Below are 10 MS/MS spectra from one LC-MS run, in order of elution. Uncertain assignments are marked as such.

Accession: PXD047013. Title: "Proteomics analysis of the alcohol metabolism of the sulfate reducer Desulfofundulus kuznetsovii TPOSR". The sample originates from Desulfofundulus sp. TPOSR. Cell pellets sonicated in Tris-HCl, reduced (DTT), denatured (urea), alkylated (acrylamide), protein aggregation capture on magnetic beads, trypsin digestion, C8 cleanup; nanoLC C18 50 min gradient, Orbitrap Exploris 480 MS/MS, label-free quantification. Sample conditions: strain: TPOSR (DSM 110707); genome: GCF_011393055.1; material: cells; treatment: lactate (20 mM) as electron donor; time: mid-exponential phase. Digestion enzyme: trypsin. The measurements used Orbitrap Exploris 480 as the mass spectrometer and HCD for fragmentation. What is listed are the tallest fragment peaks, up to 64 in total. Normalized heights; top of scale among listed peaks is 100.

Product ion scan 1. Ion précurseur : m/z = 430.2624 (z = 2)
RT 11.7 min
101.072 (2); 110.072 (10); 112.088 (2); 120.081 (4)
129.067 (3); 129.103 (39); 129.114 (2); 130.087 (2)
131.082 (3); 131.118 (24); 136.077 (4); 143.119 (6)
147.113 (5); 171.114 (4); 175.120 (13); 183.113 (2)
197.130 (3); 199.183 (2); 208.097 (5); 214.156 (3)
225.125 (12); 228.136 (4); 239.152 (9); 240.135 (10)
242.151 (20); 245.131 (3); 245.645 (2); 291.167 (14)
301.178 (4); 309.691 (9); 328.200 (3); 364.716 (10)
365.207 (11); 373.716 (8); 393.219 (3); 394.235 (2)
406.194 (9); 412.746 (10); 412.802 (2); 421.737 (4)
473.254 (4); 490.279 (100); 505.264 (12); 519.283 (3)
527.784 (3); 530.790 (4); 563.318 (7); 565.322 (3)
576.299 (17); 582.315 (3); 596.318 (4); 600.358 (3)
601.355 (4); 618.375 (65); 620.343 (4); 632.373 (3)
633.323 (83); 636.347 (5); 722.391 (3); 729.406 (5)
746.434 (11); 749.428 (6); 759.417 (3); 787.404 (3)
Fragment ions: y(1)+ +R at 175.120; y(4)+ +PFA at 490.279; y(4)++ at 245.645; y(5)+ +K at 618.375; y(5)++ at 309.691; y(6)+ +Q at 746.434; y(6)++ at 373.716; b(2)+ +LQ at 242.151; y(4)-NH3+ at 473.254; y(5)-NH3++ at 301.178; y(6)-NH3+ at 729.406; y(6)-NH3++ at 365.207; b(2)-NH3+ at 225.125; a(2)+ at 214.156; internal PF at 245.131; imm(Q) at 101.072; imm(R-NH3) at 112.088; imm(F) at 120.081; imm(R) at 129.114
Sequence: LQKPFAR (confidence 0.85); alternatively none of these (confidence 0.15)
Precursor error: +3.1 ppm | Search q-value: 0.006

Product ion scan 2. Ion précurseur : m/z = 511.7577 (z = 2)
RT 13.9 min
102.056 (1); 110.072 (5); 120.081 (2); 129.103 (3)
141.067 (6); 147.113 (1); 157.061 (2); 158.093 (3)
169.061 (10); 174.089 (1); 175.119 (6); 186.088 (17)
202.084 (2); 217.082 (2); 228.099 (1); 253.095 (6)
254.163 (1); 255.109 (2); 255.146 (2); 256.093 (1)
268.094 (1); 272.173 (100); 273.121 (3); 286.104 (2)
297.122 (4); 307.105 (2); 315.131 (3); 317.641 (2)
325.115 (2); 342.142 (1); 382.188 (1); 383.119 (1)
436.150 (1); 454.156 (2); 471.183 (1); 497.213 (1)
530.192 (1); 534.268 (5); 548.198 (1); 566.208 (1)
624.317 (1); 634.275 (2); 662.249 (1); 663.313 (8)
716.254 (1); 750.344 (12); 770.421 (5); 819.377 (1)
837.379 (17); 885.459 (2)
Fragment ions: y(1)+ +K at 147.113; y(6)+ at 770.421; y(7)+ +D at 885.459; b(2)+ +HD at 253.095; b(4)+ +PF at 497.213; b(5)+ +H at 634.275; b(5)++ at 317.641; y(1)-H2O+ at 129.103; imm(E) at 102.056; imm(H) at 110.072; imm(F) at 120.081
Sequence: HDPFHIEK (confidence 0.75); alternatively none of these (confidence 0.25)

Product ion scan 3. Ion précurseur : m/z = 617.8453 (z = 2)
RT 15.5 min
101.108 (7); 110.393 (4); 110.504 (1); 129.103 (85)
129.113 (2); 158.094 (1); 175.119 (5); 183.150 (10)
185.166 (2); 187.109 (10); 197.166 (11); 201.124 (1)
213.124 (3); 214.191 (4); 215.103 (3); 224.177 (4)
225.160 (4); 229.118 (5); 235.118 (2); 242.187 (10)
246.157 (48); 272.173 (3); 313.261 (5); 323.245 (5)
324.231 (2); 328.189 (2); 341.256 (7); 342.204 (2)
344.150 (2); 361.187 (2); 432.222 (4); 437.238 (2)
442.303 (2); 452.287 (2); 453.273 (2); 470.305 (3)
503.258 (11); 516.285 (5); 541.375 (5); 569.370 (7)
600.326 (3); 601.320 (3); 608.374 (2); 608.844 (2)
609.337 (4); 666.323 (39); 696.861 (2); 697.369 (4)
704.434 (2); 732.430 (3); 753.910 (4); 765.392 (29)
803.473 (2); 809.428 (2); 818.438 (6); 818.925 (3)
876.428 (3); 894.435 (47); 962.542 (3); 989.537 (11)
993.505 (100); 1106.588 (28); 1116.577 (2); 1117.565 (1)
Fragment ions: y(1)+ +R at 175.119; y(6)+ at 765.392; y(7)+ +E at 894.435; y(8)+ +V at 993.505; y(9)+ +I at 1106.588; b(2)+ +KI at 242.187; b(3)+ +V at 341.256; b(7)+ at 818.438; y(1)-NH3+ at 158.094; y(7)-H2O+ at 876.428; b(2)-H2O+ at 224.177; b(2)-NH3+ at 225.160; b(3)-H2O+ at 323.245; b(3)-NH3+ at 324.231; b(4)-H2O+ at 452.287; b(4)-NH3+ at 453.273; a(1)+ at 101.108; a(2)+ at 214.191; a(3)+ at 313.261; p-H2O++ at 608.844; p-NH3++ at 609.337; internal VE-CO at 201.124; internal VE at 229.118; internal IVE at 342.204; imm(R) at 129.113
Sequence: KIVEFSNLER (confidence 0.70); alternatively KIVFESNLER (confidence 0.05); alternatively none of these (confidence 0.25)
These differ by one swap of neighbours.

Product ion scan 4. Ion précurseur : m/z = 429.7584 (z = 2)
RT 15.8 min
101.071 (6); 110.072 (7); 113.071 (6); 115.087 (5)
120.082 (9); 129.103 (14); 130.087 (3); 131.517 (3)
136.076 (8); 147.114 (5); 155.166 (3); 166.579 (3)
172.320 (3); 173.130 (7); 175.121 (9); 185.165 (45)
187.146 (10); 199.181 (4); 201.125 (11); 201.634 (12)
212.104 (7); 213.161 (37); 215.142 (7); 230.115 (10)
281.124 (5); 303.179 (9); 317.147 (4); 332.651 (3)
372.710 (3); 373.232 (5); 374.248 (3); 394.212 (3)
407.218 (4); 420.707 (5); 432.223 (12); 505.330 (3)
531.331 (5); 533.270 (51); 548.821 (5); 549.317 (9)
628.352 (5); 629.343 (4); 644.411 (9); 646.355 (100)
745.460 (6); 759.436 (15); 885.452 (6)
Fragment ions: y(1)+ +R at 175.121; y(3)+ +AG at 303.179; y(4)+ +E at 432.223; y(5)+ +T at 533.270; y(6)+ +L at 646.355; y(7)+ +L at 759.436; b(2)+ +VL at 213.161; a(2)+ at 185.165; internal LT-CO at 187.146; internal LT at 215.142
Sequence: VLLTEAGR (confidence 0.95)
Precursor error: +6.0 ppm | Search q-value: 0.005

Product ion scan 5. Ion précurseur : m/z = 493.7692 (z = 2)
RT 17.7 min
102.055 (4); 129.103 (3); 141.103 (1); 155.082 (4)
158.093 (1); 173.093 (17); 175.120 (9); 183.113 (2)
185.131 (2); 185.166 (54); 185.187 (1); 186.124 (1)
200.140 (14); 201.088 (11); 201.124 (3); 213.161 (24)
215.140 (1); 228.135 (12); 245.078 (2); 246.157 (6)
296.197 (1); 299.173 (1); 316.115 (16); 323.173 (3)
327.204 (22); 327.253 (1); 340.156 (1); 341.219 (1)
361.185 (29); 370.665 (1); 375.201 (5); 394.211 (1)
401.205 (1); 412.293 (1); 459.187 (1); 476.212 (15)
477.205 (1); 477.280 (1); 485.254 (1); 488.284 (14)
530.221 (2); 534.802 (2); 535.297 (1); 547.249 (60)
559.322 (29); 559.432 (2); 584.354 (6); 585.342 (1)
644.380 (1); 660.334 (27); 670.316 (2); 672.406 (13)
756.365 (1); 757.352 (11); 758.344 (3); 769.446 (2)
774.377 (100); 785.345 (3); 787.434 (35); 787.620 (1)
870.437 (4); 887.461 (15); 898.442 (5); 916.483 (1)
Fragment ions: y(1)+ +R at 175.120; y(2)+ +A at 246.157; y(3)+ +E at 375.201; y(4)+ +L at 488.284; y(5)+ +A at 559.322; y(6)+ +L at 672.406; b(2)+ +AE at 201.088; y(1)-NH3+ at 158.093; a(2)+ at 173.093; p-NH3++ at 485.254; imm(E) at 102.055
Sequence: AENLALEAR (confidence 0.95)
Precursor error: +4.6 ppm | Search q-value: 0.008

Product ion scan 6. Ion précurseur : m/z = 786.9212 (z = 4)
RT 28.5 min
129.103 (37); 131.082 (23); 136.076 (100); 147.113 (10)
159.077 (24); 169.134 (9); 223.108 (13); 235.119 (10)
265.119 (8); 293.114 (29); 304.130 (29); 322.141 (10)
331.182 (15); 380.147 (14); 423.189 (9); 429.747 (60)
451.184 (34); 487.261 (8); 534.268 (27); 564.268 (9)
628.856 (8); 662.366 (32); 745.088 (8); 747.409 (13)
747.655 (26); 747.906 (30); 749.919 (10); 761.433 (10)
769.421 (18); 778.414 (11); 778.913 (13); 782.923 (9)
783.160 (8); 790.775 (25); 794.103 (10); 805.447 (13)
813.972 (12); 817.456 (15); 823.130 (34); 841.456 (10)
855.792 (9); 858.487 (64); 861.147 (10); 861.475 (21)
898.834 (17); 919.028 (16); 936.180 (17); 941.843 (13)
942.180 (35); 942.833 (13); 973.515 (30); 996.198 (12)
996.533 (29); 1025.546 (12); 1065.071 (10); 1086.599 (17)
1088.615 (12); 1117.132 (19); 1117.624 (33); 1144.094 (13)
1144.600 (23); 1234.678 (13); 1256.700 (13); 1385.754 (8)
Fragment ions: no assignments
Sequence: no reliable match

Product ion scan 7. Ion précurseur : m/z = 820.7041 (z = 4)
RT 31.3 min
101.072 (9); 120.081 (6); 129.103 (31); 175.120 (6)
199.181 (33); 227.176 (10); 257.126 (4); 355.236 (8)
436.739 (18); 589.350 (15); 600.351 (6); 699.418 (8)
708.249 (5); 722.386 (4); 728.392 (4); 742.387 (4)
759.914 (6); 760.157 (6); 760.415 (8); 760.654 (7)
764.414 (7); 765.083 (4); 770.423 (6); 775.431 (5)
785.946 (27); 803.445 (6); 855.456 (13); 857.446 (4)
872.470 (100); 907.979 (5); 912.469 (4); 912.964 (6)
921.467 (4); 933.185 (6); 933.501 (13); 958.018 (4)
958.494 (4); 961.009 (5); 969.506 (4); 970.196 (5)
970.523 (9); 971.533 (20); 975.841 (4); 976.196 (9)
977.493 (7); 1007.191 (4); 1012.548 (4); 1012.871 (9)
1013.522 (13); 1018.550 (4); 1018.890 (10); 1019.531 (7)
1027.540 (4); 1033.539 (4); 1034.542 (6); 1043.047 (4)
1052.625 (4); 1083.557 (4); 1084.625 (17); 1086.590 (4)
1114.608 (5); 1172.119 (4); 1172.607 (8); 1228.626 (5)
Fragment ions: no assignments
Sequence: unassigned

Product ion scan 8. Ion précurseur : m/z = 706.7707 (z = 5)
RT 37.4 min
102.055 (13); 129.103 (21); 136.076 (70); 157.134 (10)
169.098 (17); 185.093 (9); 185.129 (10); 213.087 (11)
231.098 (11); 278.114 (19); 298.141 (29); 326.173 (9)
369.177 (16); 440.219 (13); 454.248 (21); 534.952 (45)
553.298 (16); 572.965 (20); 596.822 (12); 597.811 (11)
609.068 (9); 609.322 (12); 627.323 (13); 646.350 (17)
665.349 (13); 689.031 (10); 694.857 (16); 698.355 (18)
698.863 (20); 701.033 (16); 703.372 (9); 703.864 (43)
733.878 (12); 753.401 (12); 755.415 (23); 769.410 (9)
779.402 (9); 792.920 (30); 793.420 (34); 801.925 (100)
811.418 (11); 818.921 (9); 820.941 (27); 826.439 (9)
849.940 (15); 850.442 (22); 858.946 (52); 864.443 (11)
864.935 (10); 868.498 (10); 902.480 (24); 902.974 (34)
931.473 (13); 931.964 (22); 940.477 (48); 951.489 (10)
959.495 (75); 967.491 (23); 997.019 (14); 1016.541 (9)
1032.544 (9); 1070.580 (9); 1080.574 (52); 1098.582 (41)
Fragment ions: y(4)+ at 609.322; y(7)++ +GK[+42.0106]A at 454.248; y(10)++ +LGD at 596.822; y(11)++ +V at 646.350; y(12)++ +D at 703.864; y(13)++ +V at 753.401; y(14)++ +P at 801.925; y(14)+++ at 534.952; y(15)++ +N at 858.946; y(15)+++ at 572.965; y(16)++ +Y at 940.477; y(16)+++ at 627.323; y(17)++ +L at 997.019; y(18)++ +A at 1032.544; y(22)+++ at 811.418; b(2)+ +ET at 231.098; b(10)+ at 1098.582; b(13)++ +PAE at 698.355; b(14)++ +A at 733.878; b(15)++ +A at 769.410; y(12)-H2O++ at 694.857; y(14)-H2O++ at 792.920; y(14)-NH3++ at 793.420; y(15)-H2O++ at 849.940; y(15)-NH3++ at 850.442; y(16)-H2O++ at 931.473; y(16)-NH3++ at 931.964; b(2)-H2O+ at 213.087; b(3)-H2O+ at 326.173; b(9)-H2O+ at 967.491; b(10)-H2O+ at 1080.574; a(1)+ at 102.055; p-NH3^5 at 703.372; internal AL-CO at 157.134; internal PA at 169.098; internal AL at 185.129; internal YN at 278.114; internal PAE at 298.141; internal PAEAA at 440.219; imm(Y) at 136.076
Sequence: ETIDELRAGLPAEAALYNPVDVLGDGK[+42.0106]ADRYR (confidence 0.90)
Precursor error: +9.1 ppm | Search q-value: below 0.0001

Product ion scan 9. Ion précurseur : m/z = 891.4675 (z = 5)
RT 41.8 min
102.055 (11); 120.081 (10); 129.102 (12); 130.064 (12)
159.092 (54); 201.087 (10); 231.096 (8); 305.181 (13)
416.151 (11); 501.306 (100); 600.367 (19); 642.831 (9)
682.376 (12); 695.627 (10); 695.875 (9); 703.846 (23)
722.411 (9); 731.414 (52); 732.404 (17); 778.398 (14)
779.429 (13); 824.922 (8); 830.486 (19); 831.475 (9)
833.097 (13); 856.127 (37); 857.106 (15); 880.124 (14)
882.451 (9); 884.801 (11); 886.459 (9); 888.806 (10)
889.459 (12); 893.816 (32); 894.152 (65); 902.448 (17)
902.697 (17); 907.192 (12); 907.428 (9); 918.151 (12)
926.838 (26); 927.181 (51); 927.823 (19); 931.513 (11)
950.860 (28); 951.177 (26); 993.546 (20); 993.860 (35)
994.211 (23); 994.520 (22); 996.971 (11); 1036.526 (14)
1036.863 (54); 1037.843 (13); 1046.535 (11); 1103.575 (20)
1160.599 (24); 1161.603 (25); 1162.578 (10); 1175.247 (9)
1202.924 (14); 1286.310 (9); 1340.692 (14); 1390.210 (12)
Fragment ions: no assignments
Sequence: not identified

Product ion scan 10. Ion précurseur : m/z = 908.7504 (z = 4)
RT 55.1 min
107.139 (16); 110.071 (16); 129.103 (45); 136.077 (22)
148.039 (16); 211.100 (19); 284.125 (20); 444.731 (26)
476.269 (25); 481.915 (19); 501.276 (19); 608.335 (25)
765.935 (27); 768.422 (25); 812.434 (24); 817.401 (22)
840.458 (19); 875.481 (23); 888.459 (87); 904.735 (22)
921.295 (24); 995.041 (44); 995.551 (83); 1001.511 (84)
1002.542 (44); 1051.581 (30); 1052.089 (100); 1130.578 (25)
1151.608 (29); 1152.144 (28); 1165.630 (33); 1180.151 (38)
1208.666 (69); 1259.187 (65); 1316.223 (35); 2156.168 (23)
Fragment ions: no assignments
Sequence: unidentified